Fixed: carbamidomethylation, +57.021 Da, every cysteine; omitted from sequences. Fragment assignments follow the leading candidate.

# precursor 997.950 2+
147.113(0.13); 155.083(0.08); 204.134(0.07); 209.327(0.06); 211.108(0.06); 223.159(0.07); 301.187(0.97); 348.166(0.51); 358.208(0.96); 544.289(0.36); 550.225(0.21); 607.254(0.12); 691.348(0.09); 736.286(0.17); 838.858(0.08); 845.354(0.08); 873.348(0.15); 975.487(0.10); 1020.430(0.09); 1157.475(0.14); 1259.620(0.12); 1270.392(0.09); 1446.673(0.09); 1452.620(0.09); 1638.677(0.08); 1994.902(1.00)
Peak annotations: 147.113 [y1+], 155.083 [GP internal], 204.134 [y2+], 211.108 [b2+], 301.187 [y3+], 348.166 [b3+], 358.208 [y4+], 544.289 [y5+], 550.225 [b5+], 607.254 [b6+], 691.348 [y6+], 736.286 [b7+], 838.858 [b14-H2O++], 845.354 [a8+], 873.348 [b8+], 975.487 [y8+], 1020.430 [b9+], 1157.475 [b10+], 1259.620 [y10+], 1994.902 [prec+]
Sequence: IN[Ammonia-loss]HSDGEHFHFFWGPGK (0.75)
Measured neutral mass: 1993.885 Da

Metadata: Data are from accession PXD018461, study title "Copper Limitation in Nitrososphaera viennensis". Organism of origin: Nitrososphaera viennensis EN76. The sample: strain: EN76; material: cells; treatment: copper limitation (TETA chelator); time: 13 days; extract: TRIzol protein extract. Digest: trypsin. Spectrometer: Q Exactive Plus. The peak lists were processed by MaxQuant, which moves fragments of known charge to their 1+ m/z.